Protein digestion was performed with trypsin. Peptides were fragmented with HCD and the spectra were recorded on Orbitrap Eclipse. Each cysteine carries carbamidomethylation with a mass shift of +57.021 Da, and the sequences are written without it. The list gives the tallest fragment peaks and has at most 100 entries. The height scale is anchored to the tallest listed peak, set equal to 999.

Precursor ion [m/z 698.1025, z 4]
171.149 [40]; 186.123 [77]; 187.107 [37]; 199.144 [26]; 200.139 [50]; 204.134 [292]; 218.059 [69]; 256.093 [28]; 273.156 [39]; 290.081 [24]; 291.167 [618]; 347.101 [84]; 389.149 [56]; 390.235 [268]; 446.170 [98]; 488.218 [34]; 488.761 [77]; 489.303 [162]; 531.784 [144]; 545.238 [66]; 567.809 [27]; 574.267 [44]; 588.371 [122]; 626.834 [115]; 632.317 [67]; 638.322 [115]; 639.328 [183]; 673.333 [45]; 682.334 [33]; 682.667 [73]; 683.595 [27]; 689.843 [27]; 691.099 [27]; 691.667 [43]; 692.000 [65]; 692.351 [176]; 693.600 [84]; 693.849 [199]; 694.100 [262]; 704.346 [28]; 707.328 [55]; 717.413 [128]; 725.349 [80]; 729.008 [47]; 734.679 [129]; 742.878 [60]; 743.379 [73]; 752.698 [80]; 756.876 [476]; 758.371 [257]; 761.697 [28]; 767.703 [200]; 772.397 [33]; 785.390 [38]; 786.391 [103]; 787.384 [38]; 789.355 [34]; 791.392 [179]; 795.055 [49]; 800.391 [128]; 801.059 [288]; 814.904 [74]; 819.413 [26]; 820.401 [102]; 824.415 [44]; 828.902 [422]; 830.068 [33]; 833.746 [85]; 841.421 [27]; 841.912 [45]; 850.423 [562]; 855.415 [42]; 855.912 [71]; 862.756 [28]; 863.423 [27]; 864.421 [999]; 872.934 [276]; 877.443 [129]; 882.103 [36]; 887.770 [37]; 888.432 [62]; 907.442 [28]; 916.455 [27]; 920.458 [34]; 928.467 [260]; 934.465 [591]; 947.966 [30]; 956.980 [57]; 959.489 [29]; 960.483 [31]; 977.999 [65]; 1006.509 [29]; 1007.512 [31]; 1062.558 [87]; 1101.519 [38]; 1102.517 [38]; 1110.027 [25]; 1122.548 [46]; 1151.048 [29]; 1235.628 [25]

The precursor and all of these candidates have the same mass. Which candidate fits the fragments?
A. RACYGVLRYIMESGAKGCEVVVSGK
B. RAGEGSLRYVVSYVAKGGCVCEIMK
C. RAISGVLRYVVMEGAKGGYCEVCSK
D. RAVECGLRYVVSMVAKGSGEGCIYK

Answer: A, RACYGVLRYIMESGAKGCEVVVSGK. Per candidate, the matched b and y ions number 30 for A, 1 for B, 0 for C and 1 for D.

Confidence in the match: very high, 99%
Marked peaks:
internal-VV-CO: 171.15
y2-H2O: 186.12
y2-NH3: 187.11
internal-VV: 199.14
internal-AK: 200.14
y2: 204.13
internal-GC: 218.06
y3-H2O: 273.16
internal-CE: 290.08
y3: 291.17
internal-GCE: 347.10
internal-CEV: 389.15
y4: 390.24
internal-GCEV: 446.17
internal-CEVV: 488.22
b8++: 488.76
y5: 489.30
y10++: 531.78
y6: 588.37
b10++: 626.83
b17+++: 638.32
y13++: 639.33
b18+++: 691.67
b18+++ 13C: 692.00
b11++: 692.35
precursor-H2O++++: 693.60
precursor-NH3++++: 693.85
precursor-NH3++++ 13C: 694.10
b6: 707.33
y7: 717.41
b19+++: 734.68
b12++: 756.88
b20+++: 767.70
b13-H2O++: 791.39
b13++: 800.39
b14++: 828.90
b22+++: 833.75
b15-H2O++: 855.42
b15-NH3++: 855.91
b23+++: 862.76
b15++: 864.42
y8: 877.44
y17++: 907.44
y9-H2O: 916.46
b16++: 928.47
y9: 934.47
b17-H2O++: 947.97
b17++: 956.98
b8-NH3: 959.49
y10: 1062.56
b19++: 1101.52
b9-NH3: 1122.55
b20++: 1151.05
b10-NH3: 1235.63